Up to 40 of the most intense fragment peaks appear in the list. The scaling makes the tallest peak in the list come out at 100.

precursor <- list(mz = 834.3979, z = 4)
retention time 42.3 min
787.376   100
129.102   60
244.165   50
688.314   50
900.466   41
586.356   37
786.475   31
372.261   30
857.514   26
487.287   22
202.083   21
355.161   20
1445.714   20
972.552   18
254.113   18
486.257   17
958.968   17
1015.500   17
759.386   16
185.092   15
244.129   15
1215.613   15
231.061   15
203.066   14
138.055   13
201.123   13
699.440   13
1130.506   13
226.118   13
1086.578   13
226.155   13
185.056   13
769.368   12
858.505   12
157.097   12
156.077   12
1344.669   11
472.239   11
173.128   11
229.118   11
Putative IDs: {"KLEDSDVIDDSNSPSSTVTEENN[Deamidated]ASIVDKPK": "80%", "KLEDSDVIDDSNSPSSTVTEEN[Deamidated]NASIVDKPK": "20%"}
Too few site-determining ions to place the modification firmly.
Precursor neutral mass: 3333.562 Da
Fragment matches under the best match: 129.102 [y1-H2O], 157.097 [int(SP-CO)], 173.128 [int(TV-CO)], 185.056 [int(DS-H2O)], 185.092 [int(SP)], 201.123 [int(TV)], 202.083 [int(SN)], 203.066 [int(DS)], 226.155 [y2-H2O], 229.118 [int(ID)], 231.061 [int(DD)], 244.129 [int(DK)], 244.165 [y2], 372.261 [y3], 472.239 [int(PSSTV)], 486.257 [b4], 487.287 [y4], 586.356 [y5], 688.314 [b6], 699.440 [y6], 759.386 [a7], 769.368 [b7-H2O], 786.475 [y7], 787.376 [b7], 857.514 [y8], 900.466 [b8], 958.968 [y18 2+], 972.552 [y9], 1015.500 [b9], 1086.578 [y10], 1130.506 [b10], 1215.613 [y11], 1344.669 [y12], 1445.714 [y13]

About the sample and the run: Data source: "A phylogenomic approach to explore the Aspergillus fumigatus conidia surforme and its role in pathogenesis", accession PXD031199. Conditions of this sample: material: conidial surface peptides (trypsin shaving); medium: potato dextrose agar. The sample was digested using trypsin. Analysis was carried out on Q Exactive HF.